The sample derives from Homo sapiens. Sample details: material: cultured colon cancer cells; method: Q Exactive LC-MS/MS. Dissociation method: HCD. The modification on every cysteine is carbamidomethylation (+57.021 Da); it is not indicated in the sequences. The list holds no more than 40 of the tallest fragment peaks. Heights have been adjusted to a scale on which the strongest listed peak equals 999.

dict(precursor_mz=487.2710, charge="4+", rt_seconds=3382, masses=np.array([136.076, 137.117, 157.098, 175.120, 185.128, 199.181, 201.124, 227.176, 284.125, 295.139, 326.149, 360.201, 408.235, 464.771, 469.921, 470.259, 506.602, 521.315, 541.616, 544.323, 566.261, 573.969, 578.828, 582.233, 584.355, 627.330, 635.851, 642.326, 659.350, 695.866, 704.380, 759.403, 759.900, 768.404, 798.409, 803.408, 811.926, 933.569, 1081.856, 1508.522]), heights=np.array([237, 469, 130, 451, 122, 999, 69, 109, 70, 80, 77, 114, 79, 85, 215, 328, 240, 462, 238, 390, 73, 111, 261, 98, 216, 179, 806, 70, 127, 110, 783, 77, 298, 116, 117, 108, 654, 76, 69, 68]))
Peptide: LLPSQHNDIIRDALGQR - high, 99%
Chemical formula: C83H140N28O26
Calculated mass: 1945.0494 Da
Organism: Homo sapiens
Observed mass: 1945.055 Da
Residues whose order the peaks leave open: I10-R11, A13-L14, G15-Q16
Explained peaks: 175.120 = y1+; 185.128 = AL internal; 199.181 = a2+; 227.176 = b2+; 360.201 = y3+; 464.771 = y8++; 469.921 = y12+++; 470.259 = y12+++ 13C; 521.315 = y9++; 541.616 = y14+++; 544.323 = y5+; 573.969 = y15+++; 578.828 = y10++; 627.330 = y11-NH3++; 635.851 = y11++; 642.326 = y6-NH3+; 659.350 = y6+; 695.866 = y12-NH3++; 704.380 = y12++; 759.403 = y13-H2O++; 759.900 = y13-NH3++; 768.404 = y13++; 803.408 = y14-NH3++; 811.926 = y14++